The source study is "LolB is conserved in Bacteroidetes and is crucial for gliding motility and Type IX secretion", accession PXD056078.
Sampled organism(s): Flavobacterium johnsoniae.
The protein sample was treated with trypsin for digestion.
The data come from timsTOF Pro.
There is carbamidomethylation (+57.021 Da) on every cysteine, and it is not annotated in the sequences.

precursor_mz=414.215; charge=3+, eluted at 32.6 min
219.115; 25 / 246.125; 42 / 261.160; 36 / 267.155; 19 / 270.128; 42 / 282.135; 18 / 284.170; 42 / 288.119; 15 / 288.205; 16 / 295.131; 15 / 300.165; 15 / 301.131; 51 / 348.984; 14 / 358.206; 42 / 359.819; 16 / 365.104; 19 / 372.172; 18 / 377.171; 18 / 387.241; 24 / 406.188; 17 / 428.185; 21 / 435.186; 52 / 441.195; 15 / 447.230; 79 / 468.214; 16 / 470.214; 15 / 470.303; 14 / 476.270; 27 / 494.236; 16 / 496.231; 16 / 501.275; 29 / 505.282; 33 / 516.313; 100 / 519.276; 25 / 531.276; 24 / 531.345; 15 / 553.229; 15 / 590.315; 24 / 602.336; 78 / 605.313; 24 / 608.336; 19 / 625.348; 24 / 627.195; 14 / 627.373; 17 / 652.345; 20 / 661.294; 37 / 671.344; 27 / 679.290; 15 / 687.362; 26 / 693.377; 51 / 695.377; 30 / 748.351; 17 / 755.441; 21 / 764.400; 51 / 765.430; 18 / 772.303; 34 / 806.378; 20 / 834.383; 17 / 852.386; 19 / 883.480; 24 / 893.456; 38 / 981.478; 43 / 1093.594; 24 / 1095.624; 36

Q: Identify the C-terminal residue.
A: That is lysine (K).

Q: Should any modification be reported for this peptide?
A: Modifications to report: none.

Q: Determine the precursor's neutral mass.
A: 1239.623 Da = 3 × (m/z − 1.00728).

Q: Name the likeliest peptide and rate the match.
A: LFSEAFVYHK
Chance of being right: 99%
Other candidates: none in contention

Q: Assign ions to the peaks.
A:
b_2 261.160
y_2 284.170
y_3 447.230
y_5 693.377
y_6 764.400
y_7 893.456